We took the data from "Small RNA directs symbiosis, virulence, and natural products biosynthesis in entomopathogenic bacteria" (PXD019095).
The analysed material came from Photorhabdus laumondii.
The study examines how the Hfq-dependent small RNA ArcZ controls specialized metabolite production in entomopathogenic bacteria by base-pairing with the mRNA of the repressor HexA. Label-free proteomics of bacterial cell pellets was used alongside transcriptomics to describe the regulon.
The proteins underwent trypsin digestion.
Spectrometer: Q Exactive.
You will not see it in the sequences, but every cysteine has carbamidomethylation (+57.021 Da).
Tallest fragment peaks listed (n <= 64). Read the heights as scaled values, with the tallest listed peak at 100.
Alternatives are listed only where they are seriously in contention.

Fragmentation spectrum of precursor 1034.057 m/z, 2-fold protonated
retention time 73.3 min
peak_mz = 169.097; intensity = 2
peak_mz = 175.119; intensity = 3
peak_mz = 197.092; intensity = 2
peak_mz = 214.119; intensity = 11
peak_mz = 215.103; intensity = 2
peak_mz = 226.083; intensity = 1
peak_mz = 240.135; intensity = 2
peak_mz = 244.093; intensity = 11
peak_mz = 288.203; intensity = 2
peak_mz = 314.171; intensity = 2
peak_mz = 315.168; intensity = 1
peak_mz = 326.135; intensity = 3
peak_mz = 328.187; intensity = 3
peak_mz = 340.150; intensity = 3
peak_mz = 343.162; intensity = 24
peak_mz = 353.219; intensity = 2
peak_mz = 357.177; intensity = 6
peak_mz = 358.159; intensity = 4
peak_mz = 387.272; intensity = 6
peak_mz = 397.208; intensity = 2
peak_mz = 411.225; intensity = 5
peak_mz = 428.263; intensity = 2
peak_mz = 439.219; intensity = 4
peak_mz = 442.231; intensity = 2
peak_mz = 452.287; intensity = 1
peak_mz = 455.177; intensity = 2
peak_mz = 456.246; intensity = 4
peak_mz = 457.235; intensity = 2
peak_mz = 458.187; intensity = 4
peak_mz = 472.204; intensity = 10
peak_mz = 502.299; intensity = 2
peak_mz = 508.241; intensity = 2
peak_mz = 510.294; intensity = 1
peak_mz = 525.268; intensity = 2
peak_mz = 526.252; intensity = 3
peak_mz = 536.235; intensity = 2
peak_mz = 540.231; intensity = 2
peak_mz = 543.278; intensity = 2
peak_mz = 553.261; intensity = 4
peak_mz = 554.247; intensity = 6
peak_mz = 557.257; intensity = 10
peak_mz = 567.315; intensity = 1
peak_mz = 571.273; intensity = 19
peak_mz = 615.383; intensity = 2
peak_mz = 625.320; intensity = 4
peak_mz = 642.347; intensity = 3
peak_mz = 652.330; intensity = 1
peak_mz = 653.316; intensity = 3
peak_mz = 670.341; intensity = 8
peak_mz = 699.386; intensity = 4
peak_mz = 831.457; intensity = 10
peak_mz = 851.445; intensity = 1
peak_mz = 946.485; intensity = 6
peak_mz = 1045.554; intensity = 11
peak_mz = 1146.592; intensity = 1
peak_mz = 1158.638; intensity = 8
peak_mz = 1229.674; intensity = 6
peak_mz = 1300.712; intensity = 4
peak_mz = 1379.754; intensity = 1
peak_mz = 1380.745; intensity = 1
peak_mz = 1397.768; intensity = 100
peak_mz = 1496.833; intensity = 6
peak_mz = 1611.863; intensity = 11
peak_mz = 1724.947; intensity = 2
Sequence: VNEIDVPAAIVDSEIDVLR
Match confidence: 99%
Also possible: none
Modified residues: none; Molecular formula: C90H151N23O32; Share of listed intensity explained: 88%; Cleavages seen: 16 of 18; Species: Photorhabdus laumondii; Observed mass: 2066.099 Da; Stretches of unproven order: V1-N2, S13-E14
Matched peaks: 175.119 y1 | 288.203 y2 | 387.272 y3 | 502.299 y4 | 615.383 y5 | 831.457 y7 | 946.485 y8 | 1045.554 y9 | 1158.638 y10 | 1229.674 y11 | 1300.712 y12 | 1397.768 y13 | 699.386 y13 2+ | 1496.833 y14 | 1611.863 y15 | 1724.947 y16 | 214.119 b2 | 343.162 b3 | 456.246 b4 | 571.273 b5 | 670.341 b6 | 642.347 y12-NH3 2+ | 1379.754 y13-H2O | 1380.745 y13-NH3 | 197.092 b2-NH3 | 326.135 b3-NH3 | 439.219 b4-NH3 | 553.261 b5-H2O | 554.247 b5-NH3 | 652.330 b6-H2O | 653.316 b6-NH3 | 315.168 a3 | 543.278 a5 | 169.097 internal PA | 215.103 internal DV | 226.083 internal NE-H2O | 240.135 internal PAA | 244.093 internal NE | 328.187 internal IDV | 340.150 internal EID-H2O | 353.219 internal PAAI | 357.177 internal NEI | 358.159 internal EID | 452.287 internal PAAIV | 457.235 internal EIDV | 472.204 internal NEID | 567.315 internal PAAIVD